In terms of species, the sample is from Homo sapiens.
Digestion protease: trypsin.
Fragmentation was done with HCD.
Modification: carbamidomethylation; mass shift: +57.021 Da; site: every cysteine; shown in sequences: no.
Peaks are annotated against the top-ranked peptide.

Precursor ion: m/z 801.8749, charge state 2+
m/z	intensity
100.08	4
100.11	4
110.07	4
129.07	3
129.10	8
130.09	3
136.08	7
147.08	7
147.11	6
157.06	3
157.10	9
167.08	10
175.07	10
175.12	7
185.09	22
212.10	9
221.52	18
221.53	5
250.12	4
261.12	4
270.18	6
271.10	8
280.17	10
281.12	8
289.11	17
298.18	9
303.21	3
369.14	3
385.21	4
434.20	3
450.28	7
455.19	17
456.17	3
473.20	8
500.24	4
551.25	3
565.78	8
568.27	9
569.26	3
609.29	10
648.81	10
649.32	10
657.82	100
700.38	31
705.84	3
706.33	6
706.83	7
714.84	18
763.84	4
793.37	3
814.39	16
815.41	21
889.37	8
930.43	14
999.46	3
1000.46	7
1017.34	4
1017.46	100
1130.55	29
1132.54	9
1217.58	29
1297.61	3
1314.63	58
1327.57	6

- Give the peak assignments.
  1017.46 y8, 657.82 y11^2, 1314.63 y11, 700.38 y5, 1130.55 y9, 1217.58 y10, 185.09 internal PS, 815.41 y6, 714.84 y12^2, 455.19 b5-H2O, 289.11 b3, 930.43 y7, 649.32 y11-H2O^2 13C, 648.81 y11-H2O^2, 609.29 y10^2, 167.08 internal PS-H2O, 175.07 b2, 280.17 internal PSI-H2O, 157.10 internal PS-CO, 212.10 internal NP, 568.27 b6-H2O, 298.18 internal PSI, 271.10 b3-H2O, 565.78 y9^2, 129.10 y1-H2O, 473.20 b5, 706.83 y12-NH3^2 13C, 147.08 a2, 450.28 y3, 136.08 Imm-Y, 706.33 y12-NH3^2, 147.11 y1, 500.24 internal PSISD, 261.12 a3, 385.21 internal PSIS, 369.14 b4-NH3, 456.17 b5-NH3, 999.46 y8-H2O, 130.09 y1-NH3, 569.26 b6-NH3, 705.84 y12-H2O^2, 1297.61 y11-NH3, 303.21 y2, 157.06 b2-H2O

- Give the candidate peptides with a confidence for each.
  SSNPSISDDSYFRK
Assignment confidence: almost certain, 99%

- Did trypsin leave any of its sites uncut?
  n = 1; after R13.

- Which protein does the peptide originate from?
  SURP and G-patch domain-containing protein 2 (SUGP2, Q8IX01), residues 92 to 105.

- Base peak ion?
  The ion observed at m/z 1017.46 is y8. It represents the last 8 residues (SDDSYFRK), charge 1+.

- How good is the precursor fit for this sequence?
  m/z (calc) = 801.8734; error = +1.9 ppm.